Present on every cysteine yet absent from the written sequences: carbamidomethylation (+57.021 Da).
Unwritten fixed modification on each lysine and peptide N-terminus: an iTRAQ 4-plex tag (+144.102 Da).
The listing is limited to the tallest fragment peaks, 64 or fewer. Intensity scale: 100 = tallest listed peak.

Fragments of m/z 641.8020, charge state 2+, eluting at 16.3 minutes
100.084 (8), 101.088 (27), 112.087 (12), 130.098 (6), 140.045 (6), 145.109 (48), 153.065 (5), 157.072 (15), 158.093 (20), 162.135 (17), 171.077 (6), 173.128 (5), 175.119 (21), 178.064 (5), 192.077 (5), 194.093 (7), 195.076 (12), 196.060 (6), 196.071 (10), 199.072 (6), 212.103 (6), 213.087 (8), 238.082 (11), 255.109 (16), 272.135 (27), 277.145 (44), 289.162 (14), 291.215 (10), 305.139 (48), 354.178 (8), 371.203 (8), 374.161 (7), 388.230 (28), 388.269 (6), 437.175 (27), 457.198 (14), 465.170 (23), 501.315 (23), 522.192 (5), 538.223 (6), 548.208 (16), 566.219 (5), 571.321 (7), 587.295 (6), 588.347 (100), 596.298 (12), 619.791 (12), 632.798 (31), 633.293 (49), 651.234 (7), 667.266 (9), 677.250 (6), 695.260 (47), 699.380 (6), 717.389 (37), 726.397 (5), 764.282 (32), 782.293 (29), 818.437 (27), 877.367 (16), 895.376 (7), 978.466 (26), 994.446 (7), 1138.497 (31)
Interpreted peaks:
m/z 175.119: y_1 +R
m/z 289.162: y_2 +N
m/z 388.230: y_3 +V
m/z 501.315: y_4 +L
m/z 588.347: y_5 +S
m/z 717.389: y_6 +E
m/z 818.437: y_7 +T
m/z 978.466: y_8 +C
m/z 305.139: b_1 +C
m/z 465.170: b_2 +C
m/z 566.219: b_3 +T
m/z 695.260: b_4 +E
m/z 782.293: b_5 +S
m/z 895.376: b_6 +L
m/z 994.446: b_7 +V
m/z 158.093: y_1-NH3
m/z 272.135: y_2-NH3
m/z 371.203: y_3-NH3
m/z 571.321: y_5-NH3
m/z 699.380: y_6-H2O
m/z 548.208: b_3-H2O
m/z 677.250: b_4-H2O
m/z 764.282: b_5-H2O
m/z 877.367: b_6-H2O
m/z 277.145: a_1
m/z 437.175: a_2
m/z 538.223: a_3
m/z 667.266: a_4
m/z 632.798: p-H2O²⁺
m/z 633.293: p-NH3²⁺
m/z 112.087: immonium R-NH3
m/z 145.109: tag ion
ID: CCTESLVNR
Probability correct: 99%
PTMs: only the fixed ones
Monoisotopic mass: 1281.5927 Da
Share of listed intensity explained: 72%
Cleavages seen: 8 of 8
Observed mass: 1281.589 Da
Order taken from the database: none

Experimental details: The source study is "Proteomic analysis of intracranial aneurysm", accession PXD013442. The sample originates from Homo sapiens. Sample details: material: brain vessel tissue; groups in itraq mix: control and three intracranial aneurysm subgroups (pooled). The enzyme used for digestion was trypsin. Tandem mass spectra were obtained on LTQ Orbitrap by means of HCD fragmentation.